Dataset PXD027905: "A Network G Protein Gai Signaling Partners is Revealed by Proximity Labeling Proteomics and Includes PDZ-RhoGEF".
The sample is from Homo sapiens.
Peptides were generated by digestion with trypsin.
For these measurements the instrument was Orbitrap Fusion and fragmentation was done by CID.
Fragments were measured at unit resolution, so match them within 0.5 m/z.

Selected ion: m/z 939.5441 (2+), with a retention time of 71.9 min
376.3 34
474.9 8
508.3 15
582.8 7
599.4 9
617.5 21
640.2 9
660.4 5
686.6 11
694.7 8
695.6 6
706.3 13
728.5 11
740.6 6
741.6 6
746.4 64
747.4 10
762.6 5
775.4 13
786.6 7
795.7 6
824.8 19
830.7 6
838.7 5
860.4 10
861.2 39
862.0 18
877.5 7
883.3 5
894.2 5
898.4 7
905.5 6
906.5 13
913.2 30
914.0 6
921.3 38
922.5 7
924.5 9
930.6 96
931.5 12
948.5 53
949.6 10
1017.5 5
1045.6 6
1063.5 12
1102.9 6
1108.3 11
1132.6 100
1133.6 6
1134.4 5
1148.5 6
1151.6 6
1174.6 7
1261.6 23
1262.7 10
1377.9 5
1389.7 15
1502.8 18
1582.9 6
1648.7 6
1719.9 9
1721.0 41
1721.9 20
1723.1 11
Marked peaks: y1 +K[TMT6plex] at 376.3; y3 +QI at 617.5; y4 +E at 746.4; y6 +SD at 948.5; y6(2+) at 474.9; y7 +D at 1063.5; y9(2+) +K[TMT6plex]E at 775.4; b2 +[TMT6plex]-VK[TMT6plex] at 686.6; b5 +EDS at 1017.5; b6 +D at 1132.6; b7 +E at 1261.6; b8 +Q at 1389.7; b9 +I at 1502.8; y3-H2O at 599.4; y4-H2O at 728.5; y7-H2O at 1045.6; y8-H2O at 1174.6; y4+i at 747.4; y6+i at 949.6; b6+i at 1133.6; b7+i at 1262.7
Proposed peptide: [TMT6plex]-VK[TMT6plex]EDSDEQIK[TMT6plex]
ID confidence: 0.99
Chemical formula: C73[13C]12H143N16[15N]3O27 | Calculated mass: 1877.0714 Da | Bond coverage: 9 of 9 | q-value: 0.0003 | From protein: Uveal autoantigen with coiled-coil domains and ankyrin repeats (UACA, Q9BZF9) | Organism: Homo sapiens | Precursor neutral mass: 1877.074 Da | Order not fixed by the main ion series: none